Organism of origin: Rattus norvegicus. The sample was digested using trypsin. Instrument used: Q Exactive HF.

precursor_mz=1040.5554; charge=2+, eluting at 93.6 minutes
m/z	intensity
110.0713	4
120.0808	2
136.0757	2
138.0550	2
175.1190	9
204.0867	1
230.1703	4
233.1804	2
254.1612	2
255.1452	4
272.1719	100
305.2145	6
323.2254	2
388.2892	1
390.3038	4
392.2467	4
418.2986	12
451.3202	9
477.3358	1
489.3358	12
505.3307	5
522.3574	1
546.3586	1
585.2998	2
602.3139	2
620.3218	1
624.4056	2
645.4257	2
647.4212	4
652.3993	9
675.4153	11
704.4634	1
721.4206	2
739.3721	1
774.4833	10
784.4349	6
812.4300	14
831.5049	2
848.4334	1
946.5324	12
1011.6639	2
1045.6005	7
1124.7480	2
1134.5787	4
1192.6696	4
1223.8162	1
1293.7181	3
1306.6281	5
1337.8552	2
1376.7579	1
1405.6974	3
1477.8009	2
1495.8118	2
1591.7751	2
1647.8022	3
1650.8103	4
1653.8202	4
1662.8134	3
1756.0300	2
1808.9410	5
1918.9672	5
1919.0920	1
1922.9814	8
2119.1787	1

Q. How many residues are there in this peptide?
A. 16 residues long.

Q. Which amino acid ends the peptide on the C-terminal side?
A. Arginine, symbol R.

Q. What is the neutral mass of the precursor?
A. Result 2079.096 Da; calc: (m/z − 1.00728) × 2.

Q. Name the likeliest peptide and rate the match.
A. {"[TMTpro]-LAWVGDVFTTTPTDPR": 0.99}

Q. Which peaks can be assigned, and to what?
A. 120.0808 [Imm-F], 175.1190 [y1], 254.1612 [y2-H2O], 255.1452 [y2-NH3], 272.1719 [y2], 305.2145 [tag ion], 390.3038 [a1], 418.2986 [b1], 489.3358 [b2], 585.2998 [y5], 647.4212 [a3], 675.4153 [b3], 774.4833 [b4], 831.5049 [b5], 946.5324 [b6], 1045.6005 [b7], 1134.5787 [y10], 1192.6696 [b8], 1293.7181 [b9], 1306.6281 [y12], 1376.7579 [b10-H2O], 1405.6974 [y13], 1477.8009 [b11-H2O], 1495.8118 [b11], 1591.7751 [y14], 1662.8134 [y15], 1808.9410 [b14]

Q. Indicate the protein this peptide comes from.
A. Protein PRRC2A (Prrc2a, Q6MG48), residues 790 to 805 (shared; other genes: 1).

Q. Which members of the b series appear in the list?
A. b1, b2, b3, b4, b5, b6, b7, b8, b9, b11 and b14.